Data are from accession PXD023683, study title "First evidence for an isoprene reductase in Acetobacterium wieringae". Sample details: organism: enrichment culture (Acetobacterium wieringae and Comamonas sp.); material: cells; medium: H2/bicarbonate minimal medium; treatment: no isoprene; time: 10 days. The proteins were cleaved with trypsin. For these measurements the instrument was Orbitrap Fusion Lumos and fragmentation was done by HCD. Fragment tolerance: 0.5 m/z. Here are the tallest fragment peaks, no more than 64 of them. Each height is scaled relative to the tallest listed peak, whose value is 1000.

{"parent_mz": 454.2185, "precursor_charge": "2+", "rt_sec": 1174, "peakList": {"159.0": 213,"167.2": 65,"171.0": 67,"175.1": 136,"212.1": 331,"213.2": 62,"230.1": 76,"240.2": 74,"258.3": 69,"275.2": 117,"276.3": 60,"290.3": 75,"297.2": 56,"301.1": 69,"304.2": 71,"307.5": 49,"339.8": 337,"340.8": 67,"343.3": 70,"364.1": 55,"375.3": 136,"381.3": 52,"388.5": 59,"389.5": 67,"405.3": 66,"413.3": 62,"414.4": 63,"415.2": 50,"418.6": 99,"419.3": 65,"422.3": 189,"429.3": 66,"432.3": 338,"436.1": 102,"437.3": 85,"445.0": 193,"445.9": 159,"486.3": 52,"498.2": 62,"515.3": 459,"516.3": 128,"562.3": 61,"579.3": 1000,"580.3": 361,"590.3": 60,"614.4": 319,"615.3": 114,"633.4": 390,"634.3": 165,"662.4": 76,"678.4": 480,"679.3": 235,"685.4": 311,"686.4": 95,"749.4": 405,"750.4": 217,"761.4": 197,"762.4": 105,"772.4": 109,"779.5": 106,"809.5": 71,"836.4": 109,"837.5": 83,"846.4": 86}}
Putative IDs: {"ASAVM(+15.99)QER": 0.99}
Elemental formula: C35H62N12O14S | Monoisotopic mass: 906.4229 Da | Backbone bonds with an ion: 7 of 7 | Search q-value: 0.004 | Observed mass: 906.422 Da | Stretches of unproven order: none
Annotation:
159.0  b2
175.1  y1
212.1  b3-H2O
230.1  b3
290.3  y4 2+
304.2  y2
339.8  y5 2+
375.3  y6 2+
432.3  y3
562.3  y4-NH3
579.3  y4
580.3  y4 isotope
678.4  y5
679.3  y5 isotope
749.4  y6
750.4  y6 isotope
836.4  y7